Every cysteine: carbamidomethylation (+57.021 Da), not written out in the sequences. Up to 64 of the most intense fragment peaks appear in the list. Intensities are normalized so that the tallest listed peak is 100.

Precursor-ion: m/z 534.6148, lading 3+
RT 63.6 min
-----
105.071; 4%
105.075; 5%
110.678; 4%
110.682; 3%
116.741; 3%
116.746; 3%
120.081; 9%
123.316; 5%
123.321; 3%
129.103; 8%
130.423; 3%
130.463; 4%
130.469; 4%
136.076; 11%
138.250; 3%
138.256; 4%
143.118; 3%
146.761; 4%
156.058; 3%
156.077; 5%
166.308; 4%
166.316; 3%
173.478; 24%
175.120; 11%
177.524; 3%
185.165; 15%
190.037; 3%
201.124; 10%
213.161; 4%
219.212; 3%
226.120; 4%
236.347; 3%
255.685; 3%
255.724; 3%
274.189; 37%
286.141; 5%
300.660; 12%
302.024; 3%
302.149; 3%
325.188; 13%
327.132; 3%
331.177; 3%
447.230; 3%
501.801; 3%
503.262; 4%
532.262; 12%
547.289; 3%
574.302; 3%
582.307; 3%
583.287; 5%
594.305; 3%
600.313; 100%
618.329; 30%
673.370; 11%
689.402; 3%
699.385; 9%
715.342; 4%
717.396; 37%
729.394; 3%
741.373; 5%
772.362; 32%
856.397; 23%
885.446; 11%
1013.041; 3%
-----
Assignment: KTYPGAVLGDPNDVR - 0.99
Mods: none
Monoisotopic mass: 1600.8209 Da
Error: +1.0 ppm
Matched intensity: 63%
Bonds covered: 9 of 14
Source protein: Formate dehydrogenase, beta subunit, putative (DVU_0588, Q72EJ0)
Measured neutral mass: 1600.823 Da
Order not fixed by the main ion series: K1-G5, N12-D13
Explained peaks:
-----
105.071; 4% unknown
105.075; 5% unknown
110.678; 4% unknown
110.682; 3% unknown
116.741; 3% unknown
116.746; 3% unknown
120.081; 9% unknown
123.316; 5% unknown
123.321; 3% unknown
129.103; 8% unknown
130.423; 3% unknown
130.463; 4% unknown
130.469; 4% unknown
136.076; 11% immonium Y
138.250; 3% unknown
138.256; 4% unknown
143.118; 3% unknown
146.761; 4% unknown
156.058; 3% unknown
156.077; 5% unknown
166.308; 4% unknown
166.316; 3% unknown
173.478; 24% unknown
175.120; 11% y1
177.524; 3% unknown
185.165; 15% VL-CO internal
190.037; 3% unknown
201.124; 10% unknown
213.161; 4% VL internal
219.212; 3% unknown
226.120; 4% PGA internal
236.347; 3% unknown
255.685; 3% unknown
255.724; 3% unknown
274.189; 37% y2
286.141; 5% LGD internal
300.660; 12% y5²⁺
302.024; 3% unknown
302.149; 3% unknown
325.188; 13% PGAV internal
327.132; 3% DPN internal
331.177; 3% unknown
447.230; 3% unknown
501.801; 3% unknown
503.262; 4% y4
532.262; 12% unknown
547.289; 3% b5
574.302; 3% unknown
582.307; 3% y5-H2O
583.287; 5% y5-NH3
594.305; 3% unknown
600.313; 100% y5
618.329; 30% b6
673.370; 11% unknown
689.402; 3% a7
699.385; 9% b7-H2O
715.342; 4% y6
717.396; 37% b7
729.394; 3% unknown
741.373; 5% unknown
772.362; 32% y7
856.397; 23% unknown
885.446; 11% y8
1013.041; 3% unknown
-----

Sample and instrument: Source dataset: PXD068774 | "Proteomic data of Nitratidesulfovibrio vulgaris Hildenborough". Sample source (organism): Nitratidesulfovibrio vulgaris str. Hildenborough. Experimental condition: strain: Hildenborough DSM 644; material: whole cell pellet; treatment: no sulfamethoxazole; dose: 0 µM; medium: hydrogen, acetate, sulfate; time: day 31, late stationary phase; extract: tryptic digest of crude extract. Enzyme used for proteolysis: trypsin. Acquired on Orbitrap Fusion with HCD.